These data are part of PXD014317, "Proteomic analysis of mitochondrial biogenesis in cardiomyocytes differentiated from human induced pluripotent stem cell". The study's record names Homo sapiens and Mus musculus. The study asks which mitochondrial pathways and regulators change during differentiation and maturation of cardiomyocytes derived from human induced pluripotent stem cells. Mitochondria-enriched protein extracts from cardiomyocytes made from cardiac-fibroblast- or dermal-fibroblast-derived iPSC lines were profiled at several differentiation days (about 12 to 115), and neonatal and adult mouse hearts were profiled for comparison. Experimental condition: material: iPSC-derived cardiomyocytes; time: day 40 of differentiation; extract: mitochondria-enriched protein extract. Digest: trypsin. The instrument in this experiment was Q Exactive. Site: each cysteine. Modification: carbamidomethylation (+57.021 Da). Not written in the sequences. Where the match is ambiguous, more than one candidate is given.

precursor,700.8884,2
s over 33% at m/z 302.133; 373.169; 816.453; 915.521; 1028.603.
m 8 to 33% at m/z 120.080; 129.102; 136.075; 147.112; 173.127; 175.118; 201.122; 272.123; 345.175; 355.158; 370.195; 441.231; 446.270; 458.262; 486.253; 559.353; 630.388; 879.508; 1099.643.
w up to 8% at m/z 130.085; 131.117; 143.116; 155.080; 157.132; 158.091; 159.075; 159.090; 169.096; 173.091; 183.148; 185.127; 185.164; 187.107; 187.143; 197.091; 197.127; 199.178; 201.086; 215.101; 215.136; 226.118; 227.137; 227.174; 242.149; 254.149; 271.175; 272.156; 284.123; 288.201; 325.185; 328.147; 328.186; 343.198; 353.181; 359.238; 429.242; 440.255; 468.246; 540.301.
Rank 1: TGE[Methyl]AIVDAALSALR
Chance of being right: 85%
PTMs: methylation on E3 | Calculated mass: 1399.7671 Da | Precursor mass error: -3.5 ppm | Share of listed intensity explained: 76% | Backbone bonds with an ion: 11 of 13 | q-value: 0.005 | Residues whose order the peaks leave open: T1-G2, D7-A8
Matched peaks:
m/z 175.118: y1 +R
m/z 288.201: y2 +L
m/z 359.238: y3 +A
m/z 446.270: y4 +S
m/z 559.353: y5 +L
m/z 630.388: y6 +A
m/z 816.453: y8 +DA
m/z 915.521: y9 +V
m/z 458.262: y9++
m/z 1028.603: y10 +I
m/z 1099.643: y11 +A
m/z 159.075: b2 +TG
m/z 302.133: b3 +E[Methyl]
m/z 373.169: b4 +A
m/z 486.253: b5 +I
m/z 158.091: y1-NH3
m/z 271.175: y2-NH3
m/z 429.242: y4-NH3
m/z 284.123: b3-H2O
m/z 355.158: b4-H2O
m/z 468.246: b5-H2O
m/z 345.175: a4
m/z 157.132: internal AI-CO
m/z 173.091: internal GE[Methyl]-CO
m/z 173.127: internal LS-CO
m/z 185.127: internal AI
m/z 187.107: internal E[Methyl]A-CO
m/z 197.091: internal E[Methyl]A-H2O
m/z 201.086: internal GE[Methyl]
m/z 201.122: internal LS
m/z 215.101: internal E[Methyl]A
m/z 254.149: internal ALS-H2O
m/z 272.123: internal GE[Methyl]A
m/z 272.156: internal ALS
m/z 328.186: internal E[Methyl]AI
m/z 343.198: internal AALS